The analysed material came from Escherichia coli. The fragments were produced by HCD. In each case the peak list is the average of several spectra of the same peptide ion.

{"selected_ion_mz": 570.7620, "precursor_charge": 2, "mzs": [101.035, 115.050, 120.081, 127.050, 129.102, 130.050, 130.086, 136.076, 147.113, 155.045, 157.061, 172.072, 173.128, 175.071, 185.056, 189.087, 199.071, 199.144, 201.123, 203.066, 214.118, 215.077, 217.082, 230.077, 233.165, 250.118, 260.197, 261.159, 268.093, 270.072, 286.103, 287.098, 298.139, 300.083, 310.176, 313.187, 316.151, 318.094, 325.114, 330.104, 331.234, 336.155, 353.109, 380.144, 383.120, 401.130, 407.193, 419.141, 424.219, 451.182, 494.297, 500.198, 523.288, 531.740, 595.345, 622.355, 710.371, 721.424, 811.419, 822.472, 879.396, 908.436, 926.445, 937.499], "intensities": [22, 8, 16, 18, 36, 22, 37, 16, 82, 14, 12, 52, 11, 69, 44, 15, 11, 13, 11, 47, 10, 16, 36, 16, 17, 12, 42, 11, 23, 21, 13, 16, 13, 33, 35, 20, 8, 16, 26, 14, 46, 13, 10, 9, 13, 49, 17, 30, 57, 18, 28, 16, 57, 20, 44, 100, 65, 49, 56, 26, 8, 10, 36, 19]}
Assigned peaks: 147.11 [y1]; 260.20 [y2]; 331.23 [y3]; 494.30 [y4]; 595.35 [y5]; 710.37 [y6]; 811.42 [y7]; 926.45 [y8]; 101.04 [b1]; 215.08 [b2]; 330.10 [b3]; 129.10 [y1-H2O]; 130.09 [y1-NH3]; 908.44 [y8-H2O]; 336.16 [internal-TYA]; 380.14 [internal-DTY]; 451.18 [internal-DTYA]; 136.08 [immonium Y]
Matches:
1. [Carbamyl]-GNDTDTYALK (99%)
Matched intensity: 34%; Bond coverage: 9 of 9; Residues the ladder does not order: none